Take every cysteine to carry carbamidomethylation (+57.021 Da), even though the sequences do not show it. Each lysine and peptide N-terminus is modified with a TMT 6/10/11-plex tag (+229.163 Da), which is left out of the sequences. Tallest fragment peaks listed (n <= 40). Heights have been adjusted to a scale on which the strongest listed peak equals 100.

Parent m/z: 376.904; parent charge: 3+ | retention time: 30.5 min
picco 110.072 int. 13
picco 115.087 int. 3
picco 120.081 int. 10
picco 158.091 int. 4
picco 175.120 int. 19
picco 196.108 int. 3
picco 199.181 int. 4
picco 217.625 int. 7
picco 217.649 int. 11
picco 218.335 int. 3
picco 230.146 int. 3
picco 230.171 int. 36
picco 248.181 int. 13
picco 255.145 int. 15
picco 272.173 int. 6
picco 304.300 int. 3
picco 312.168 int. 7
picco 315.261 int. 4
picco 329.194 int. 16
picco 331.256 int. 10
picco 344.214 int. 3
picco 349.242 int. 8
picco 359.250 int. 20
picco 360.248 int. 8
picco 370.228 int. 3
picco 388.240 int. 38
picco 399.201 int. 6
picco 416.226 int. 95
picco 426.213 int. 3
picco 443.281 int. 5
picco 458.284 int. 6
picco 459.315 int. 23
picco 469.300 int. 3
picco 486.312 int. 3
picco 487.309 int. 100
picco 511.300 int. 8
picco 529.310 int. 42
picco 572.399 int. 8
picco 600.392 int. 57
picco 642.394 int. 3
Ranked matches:
* GTVLLSGPR (99%)
Formula: C47[13C]4H90N13[15N]O14 | Monoisotopic mass: 1127.6865 Da | Explained intensity: 78% | Protein match: Large ribosomal subunit protein eL18 (Rpl18, P12001) | Species: Rattus norvegicus | Precursor neutral mass: 1127.690 Da | Residues the ladder does not order: G1-T2
Marked peaks: 158.09: y1-NH3; 175.12: y1; 230.17: tag ion; 255.15: y2-NH3; 272.17: y2; 312.17: y3-NH3; 329.19: y3; 360.25: a2; 370.23: b2-H2O; 388.24: b2; 399.20: y4-NH3; 416.23: y4; 459.32: a3; 469.30: b3-H2O; 487.31: b3; 511.30: y5-H2O; 529.31: y5; 572.40: a4; 600.39: b4; 642.39: y6

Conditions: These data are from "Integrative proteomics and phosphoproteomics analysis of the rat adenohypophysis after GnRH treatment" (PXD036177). The sample is from Rattus norvegicus. Recorded for this sample: material: adenohypophysis; multiplexed conditions: negative control and GnRH (gonadorelin) treated. The proteins were cleaved with trypsin. Fragmentation by HCD; spectra measured on Q Exactive HF.